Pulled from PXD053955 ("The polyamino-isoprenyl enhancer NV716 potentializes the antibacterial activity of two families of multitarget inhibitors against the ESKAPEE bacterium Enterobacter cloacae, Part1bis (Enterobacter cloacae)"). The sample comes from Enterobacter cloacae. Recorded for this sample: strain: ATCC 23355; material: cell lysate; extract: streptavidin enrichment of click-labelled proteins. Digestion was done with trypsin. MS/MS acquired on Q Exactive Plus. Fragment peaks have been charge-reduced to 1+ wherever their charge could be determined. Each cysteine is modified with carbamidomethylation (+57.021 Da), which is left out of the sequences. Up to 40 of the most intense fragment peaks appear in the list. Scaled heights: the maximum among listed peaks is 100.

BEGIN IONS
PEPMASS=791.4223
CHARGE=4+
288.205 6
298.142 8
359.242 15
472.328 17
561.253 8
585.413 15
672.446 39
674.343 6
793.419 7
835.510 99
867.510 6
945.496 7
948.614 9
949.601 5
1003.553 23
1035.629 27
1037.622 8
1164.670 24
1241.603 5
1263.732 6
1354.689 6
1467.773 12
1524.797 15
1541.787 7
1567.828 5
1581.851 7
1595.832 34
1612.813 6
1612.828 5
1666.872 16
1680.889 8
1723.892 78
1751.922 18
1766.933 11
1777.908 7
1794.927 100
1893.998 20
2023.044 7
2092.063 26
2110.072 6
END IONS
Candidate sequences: none found
Precursor neutral mass: 3161.660 Da